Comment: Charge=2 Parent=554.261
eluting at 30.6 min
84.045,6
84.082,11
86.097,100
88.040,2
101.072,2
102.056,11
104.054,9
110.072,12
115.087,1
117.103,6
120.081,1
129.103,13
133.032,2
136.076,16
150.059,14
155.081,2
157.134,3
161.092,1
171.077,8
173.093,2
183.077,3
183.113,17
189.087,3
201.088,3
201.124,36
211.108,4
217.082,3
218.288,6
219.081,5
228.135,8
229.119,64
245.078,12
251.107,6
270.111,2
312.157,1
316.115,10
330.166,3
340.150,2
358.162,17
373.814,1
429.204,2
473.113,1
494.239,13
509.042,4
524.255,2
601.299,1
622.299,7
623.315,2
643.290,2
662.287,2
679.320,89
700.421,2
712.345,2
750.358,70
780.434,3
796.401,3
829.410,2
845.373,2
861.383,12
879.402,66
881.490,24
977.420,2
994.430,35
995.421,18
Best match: LDEAGQRSTM 99%
Mods: none
Molecular formula: C43H74N14O18S
Monoisotopic mass: 1106.5026 Da
Backbone bonds with an ion: 8 of 9
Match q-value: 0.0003
Protein: Plasma membrane ascorbate-dependent reductase CYBRD1 (CYBRD1, Q53TN4)
Protein positions: 277-286
Taxon: Homo sapiens
Order not fixed by the main ion series: R7-S8
Fragment assignments:
- 86.10: imm(L/I)
- 679.32: y6+
- 750.36: y7+
- 879.40: y8+
- 229.12: b2+
- 201.12: a2+
- 994.43: y9+
- 358.16: b3+
- 150.06: y1+
- 494.24: y4+
- 861.38: y8-H2O+
- 245.08: internal DE
- 102.06: imm(E)
- 316.12: internal DEA
- 104.05: imm(M)
- 171.08: internal ST-H2O
- 622.30: y5+
- 84.05: imm(E-H2O)
- 251.11: y2+
- 211.11: b2-H2O+
- 201.09: internal EA
- 217.08: internal DE-CO
- 183.08: internal EA-H2O
- 330.17: a3+
- 189.09: internal ST
- 173.09: internal EA-CO
- 340.15: b3-H2O+
- 88.04: imm(D)
- 101.07: imm(Q)
- 161.09: internal ST-CO

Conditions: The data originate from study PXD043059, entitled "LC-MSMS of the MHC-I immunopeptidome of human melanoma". Origin (species): Homo sapiens. Undigested sample; no protease applied. Instrument = orbitrap.